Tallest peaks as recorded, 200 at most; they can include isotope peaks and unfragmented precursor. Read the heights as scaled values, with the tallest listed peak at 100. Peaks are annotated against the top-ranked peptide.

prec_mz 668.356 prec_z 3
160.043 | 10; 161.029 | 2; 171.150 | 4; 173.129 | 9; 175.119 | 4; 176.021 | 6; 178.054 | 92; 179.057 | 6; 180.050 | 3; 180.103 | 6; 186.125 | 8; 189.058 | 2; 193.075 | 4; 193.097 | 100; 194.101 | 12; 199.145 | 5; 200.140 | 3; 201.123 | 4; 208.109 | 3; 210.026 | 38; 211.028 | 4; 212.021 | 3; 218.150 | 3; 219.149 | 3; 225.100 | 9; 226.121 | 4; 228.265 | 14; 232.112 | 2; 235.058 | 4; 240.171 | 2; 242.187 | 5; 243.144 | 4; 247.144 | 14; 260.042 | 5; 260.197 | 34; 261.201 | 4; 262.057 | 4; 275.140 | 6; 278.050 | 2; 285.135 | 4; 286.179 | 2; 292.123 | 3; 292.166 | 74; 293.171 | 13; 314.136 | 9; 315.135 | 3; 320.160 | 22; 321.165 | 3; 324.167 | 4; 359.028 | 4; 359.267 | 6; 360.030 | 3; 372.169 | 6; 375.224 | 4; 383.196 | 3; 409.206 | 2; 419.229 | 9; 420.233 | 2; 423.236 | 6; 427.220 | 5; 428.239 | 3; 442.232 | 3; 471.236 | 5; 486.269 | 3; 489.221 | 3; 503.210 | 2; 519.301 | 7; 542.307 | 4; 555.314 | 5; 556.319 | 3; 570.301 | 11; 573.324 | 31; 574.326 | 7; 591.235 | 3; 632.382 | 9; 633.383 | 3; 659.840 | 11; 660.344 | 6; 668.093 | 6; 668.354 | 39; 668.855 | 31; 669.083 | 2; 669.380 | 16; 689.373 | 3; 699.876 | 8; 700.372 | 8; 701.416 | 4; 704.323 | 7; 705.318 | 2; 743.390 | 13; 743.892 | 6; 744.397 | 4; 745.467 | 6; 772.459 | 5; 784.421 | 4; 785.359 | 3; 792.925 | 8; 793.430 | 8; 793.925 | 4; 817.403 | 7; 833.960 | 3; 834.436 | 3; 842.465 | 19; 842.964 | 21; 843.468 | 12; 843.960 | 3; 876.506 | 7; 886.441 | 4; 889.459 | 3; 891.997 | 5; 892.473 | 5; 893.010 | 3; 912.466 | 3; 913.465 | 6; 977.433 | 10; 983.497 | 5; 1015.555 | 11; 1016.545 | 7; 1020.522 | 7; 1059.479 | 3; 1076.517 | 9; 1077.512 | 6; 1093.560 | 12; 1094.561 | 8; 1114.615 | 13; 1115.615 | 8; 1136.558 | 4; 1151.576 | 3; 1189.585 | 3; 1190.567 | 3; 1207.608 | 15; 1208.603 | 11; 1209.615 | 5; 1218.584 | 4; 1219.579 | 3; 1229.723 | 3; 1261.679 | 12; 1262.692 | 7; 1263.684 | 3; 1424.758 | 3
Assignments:
193.097,a1
292.166,a2
668.354,precursor+++
260.197,y2
573.324,y5
320.160,b2
842.964,y15++ isotope
842.465,y15++
247.144,FV internal
743.390,y13++
293.171,a2 isotope
1114.615,y10
194.101,a1 isotope
1261.679,y11
843.468,y15++ 2nd isotope
1015.555,y9
419.229,b3
225.100,SH internal
314.136,PTD internal
699.876,y12++
700.372,y12++ isotope
1115.615,y10 isotope
792.925,y14++
793.430,y14++ isotope
574.326,y5 isotope
1262.692,y11 isotope
743.892,y13++ isotope
372.169,SHF internal
423.236,VVSH internal
891.997,y16++
471.236,VSHF internal
555.314,y5-H2O
772.459,y7
199.145,VV internal
242.187,y2-H2O
427.220,PTDL internal
744.397,y13++ 2nd isotope
171.150,VV-CO internal
324.167,VSH internal
375.224,y3
701.416,y6
285.135,HF internal
261.201,y2 isotope
793.925,y14++ 2nd isotope
1263.684,y11 2nd isotope
889.459,b7
219.149,FV-CO internal
200.140,AK internal
321.165,b2 isotope
556.319,y5-H2O isotope
442.232,KPTD internal
420.233,b3 isotope
286.179,VVS internal
Leading candidate: [+57.0215]-YVVVSHFVNEAKPTDLK, probability 80%; or something unlisted, probability 20%

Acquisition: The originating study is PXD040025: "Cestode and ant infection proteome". Species of origin: Temnothorax nylanderi. The peptides result from digestion with trypsin. Spectra were recorded on Q Exactive HF using HCD fragmentation.